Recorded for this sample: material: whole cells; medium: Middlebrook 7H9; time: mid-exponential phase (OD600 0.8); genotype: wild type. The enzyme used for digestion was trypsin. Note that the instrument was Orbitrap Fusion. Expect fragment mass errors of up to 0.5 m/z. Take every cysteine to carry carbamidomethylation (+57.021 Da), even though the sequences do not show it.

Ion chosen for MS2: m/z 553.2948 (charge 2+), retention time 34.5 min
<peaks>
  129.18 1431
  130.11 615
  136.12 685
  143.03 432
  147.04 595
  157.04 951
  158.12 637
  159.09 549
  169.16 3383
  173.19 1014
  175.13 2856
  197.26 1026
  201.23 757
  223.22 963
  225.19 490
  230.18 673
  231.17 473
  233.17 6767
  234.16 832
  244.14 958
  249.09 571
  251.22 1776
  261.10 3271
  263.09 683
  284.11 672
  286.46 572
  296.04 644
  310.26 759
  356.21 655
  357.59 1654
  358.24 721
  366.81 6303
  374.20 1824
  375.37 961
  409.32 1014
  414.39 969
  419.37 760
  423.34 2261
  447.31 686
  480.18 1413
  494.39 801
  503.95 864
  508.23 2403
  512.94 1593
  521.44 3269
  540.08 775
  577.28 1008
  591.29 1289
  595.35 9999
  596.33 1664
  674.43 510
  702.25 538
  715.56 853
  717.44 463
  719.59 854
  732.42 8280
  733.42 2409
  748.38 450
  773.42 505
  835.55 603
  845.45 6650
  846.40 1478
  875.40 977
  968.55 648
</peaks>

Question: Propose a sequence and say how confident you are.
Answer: M[Oxidation]ILHSVSFR [almost certain, 99%]

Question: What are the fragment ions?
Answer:
- 175.13: y1
- 409.32: y3
- 508.23: y4
- 595.35: y5
- 732.42: y6
- 366.81: y6^2
- 845.45: y7
- 423.34: y7^2
- 261.10: b2
- 374.20: b3
- 157.04: y1-H2O
- 577.28: y5-H2O
- 414.39: y7-H2O^2
- 244.14: b2-NH3
- 356.21: b3-H2O
- 233.17: a2
- 596.33: y5+i
- 733.42: y6+i
- 846.40: y7+i